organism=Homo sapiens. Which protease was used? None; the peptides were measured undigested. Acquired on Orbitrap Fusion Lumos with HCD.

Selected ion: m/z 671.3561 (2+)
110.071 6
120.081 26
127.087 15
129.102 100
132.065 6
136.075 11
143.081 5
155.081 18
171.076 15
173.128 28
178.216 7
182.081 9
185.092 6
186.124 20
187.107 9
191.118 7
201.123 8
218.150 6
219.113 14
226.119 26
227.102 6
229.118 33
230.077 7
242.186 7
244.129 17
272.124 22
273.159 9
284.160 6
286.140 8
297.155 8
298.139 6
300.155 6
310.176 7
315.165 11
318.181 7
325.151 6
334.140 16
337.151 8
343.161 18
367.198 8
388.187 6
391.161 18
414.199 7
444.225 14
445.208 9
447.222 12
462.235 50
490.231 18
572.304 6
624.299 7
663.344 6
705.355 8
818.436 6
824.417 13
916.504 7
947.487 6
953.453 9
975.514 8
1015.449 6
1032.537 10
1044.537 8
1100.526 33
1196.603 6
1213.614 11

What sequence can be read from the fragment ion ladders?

The precursor has m/z 671.3561 and charge 2+, which gives a neutral mass of 1340.698 Da.

From a start of water plus a proton (19.018), the y ions read from the C-terminal end:
y1 182.081: +163.063 = Y
y2 310.176: +128.095 = K
y3 367.198: +57.022 = G
y5 624.299: +257.101 = a gap that may be A + W, or E + Q (this step gives no order)
y7 824.417: +200.118 = a gap that may be L/I + S, or T + V (this step gives no order)
y8 953.453: +129.036 = E
y9 1100.526: +147.073 = F
y10 1213.614: +113.088 = L/I
From the final y ion to the whole peptide (MH+): 128.09 = K

b series | from N-terminus | start H+ (1.007):
b2 242.186: +241.179 = a gap that may be K + L/I (this step gives no order)
b(n) 975.514: +733.328 = an open gap
b(n) 1032.537: +57.023 = G
Spacing between the final b ion and MH+ minus water: 291.16 = a gap that may be K + Y (this step gives no order)

Putting the steps together: KLFE[200.118 Da][257.101 Da]GKY. This is not a full sequence. L is written for L/I.

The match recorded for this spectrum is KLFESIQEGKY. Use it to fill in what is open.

200.118: SI, 200.116 by calculation
257.101: QE, 257.101 by calculation
The peptide's calculated mass is 1340.698 Da.

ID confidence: 99%
Ion assignments:
| m/z | ion |
|---|---|
| 120.081 | Imm-F |
| 136.075 | Imm-Y |
| 182.081 | y1 |
| 242.186 | b2 |
| 297.155 | int. EGK-H2O |
| 310.176 | y2 |
| 315.165 | int. EGK |
| 367.198 | y3 |
| 572.304 | b10-NH3++ |
| 624.299 | y5 |
| 824.417 | y7 |
| 953.453 | y8 |
| 975.514 | b8 |
| 1032.537 | b9 |
| 1100.526 | y9 |
| 1213.614 | y10 |